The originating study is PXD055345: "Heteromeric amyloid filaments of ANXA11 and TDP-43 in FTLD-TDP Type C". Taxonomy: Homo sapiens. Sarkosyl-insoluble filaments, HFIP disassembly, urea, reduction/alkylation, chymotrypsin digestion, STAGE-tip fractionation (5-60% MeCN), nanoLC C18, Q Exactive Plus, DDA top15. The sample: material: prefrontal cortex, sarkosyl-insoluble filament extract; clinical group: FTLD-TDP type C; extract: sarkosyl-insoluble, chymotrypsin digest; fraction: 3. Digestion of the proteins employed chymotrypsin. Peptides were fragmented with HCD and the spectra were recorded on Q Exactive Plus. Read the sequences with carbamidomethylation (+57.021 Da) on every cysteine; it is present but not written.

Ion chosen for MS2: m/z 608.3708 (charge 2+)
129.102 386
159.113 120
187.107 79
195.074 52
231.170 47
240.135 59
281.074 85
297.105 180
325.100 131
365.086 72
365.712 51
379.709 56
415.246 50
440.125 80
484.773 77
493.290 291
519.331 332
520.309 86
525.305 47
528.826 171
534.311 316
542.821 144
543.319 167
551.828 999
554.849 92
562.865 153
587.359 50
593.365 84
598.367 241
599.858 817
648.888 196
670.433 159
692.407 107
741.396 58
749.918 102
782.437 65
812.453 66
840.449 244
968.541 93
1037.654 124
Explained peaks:
y2	231.17
b2	187.11
b6^2+	379.71
b8^2+	493.29
b9^2+	542.82
b7-NH3	840.45
b8-NH3	968.54
b8-NH3^2+	484.77
b9-NH3^2+	534.31
a2	159.11
parent-NH3^2+	599.86
b9^2+ isotope	543.32
Best candidate: SVVRRCVKVL (confidence 99%)
Modifications: only the fixed ones; Calculated monoisotopic mass: 1214.7281 Da; Error: -0.9 ppm; Matched intensity: 36%; Backbone bonds with an ion: 4 of 9; From protein: Calcium/calmodulin-dependent protein kinase type II subunit alpha (CAMK2A, Q9UQM7); Species: Homo sapiens; Neutral mass: 1214.727 Da; Order not shown by the fragments: S1-V2, V3-C6, V7-K8